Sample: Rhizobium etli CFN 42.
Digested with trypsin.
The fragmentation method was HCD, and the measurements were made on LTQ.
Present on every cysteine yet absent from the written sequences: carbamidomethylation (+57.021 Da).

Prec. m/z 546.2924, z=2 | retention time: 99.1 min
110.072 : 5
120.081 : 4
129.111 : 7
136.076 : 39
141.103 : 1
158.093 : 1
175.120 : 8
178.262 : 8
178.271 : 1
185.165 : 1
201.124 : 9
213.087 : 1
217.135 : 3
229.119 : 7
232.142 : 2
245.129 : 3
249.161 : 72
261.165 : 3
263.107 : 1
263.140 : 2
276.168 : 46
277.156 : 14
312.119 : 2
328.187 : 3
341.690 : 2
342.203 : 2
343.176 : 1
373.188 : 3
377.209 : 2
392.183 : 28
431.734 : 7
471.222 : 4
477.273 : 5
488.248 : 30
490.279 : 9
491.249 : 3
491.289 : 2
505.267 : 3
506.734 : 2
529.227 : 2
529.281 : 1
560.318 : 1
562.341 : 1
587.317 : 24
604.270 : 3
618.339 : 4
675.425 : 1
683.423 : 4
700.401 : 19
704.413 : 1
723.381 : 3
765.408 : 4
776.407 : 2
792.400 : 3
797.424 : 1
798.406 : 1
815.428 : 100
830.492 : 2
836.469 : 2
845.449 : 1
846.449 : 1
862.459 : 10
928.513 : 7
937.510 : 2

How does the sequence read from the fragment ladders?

A precursor at m/z 546.2924 with charge 2+ means a neutral mass of 1090.570 Da.

Here is the y series, read from the C-terminus and starting from water plus a proton (19.018):
y1 175.120: +156.102 = R
y2 276.168: +101.048 = T
y4 488.248: +212.080 = tentatively D + P, order unknown
y5 587.317: +99.069 = V
y6 700.401: +113.084 = L/I
y7 815.428: +115.027 = D
y8 928.513: +113.085 = L/I
Delta (MH+ - last y): 163.06 = Y

b ions in order from the N-terminus, measured from a proton (1.007):
b2 277.156: +276.149 = tentatively L/I + Y, order unknown
b3 392.183: +115.027 = D
b4 505.267: +113.084 = L/I

Together the steps give YLDLV[212.080 Da]TR, with each open stretch written as its mass. L = Leu or Ile.

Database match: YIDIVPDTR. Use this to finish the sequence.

212.080 = PD (calculated 212.080)
Total: 1090.566 Da calculated, 1090.570 Da from the precursor.

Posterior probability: 99%
What each peak is: {"175.12": "y(1) +R", "276.17": "y(2) +T", "488.25": "y(4) +PD", "587.32": "y(5) +V", "700.40": "y(6) +I", "815.43": "y(7) +D", "928.51": "y(8) +I", "277.16": "b(2) +YI", "392.18": "b(3) +D", "505.27": "b(4) +I", "158.09": "y(1)-17", "373.19": "y(3)-18", "471.22": "y(4)-17", "797.42": "y(7)-18", "798.41": "b(7)-18", "249.16": "a(2)", "477.27": "a(4)", "213.09": "internal PD", "328.19": "internal DIV", "342.20": "internal IDI", "136.08": "imm. Y"}
Another precursor seems to contribute: VEPFQPAFR, 2+, precursor 545.79. Ions: b(2) 229.12, y(4) 490.28, y(5) 618.34, y(6) 765.41, y(7) 862.46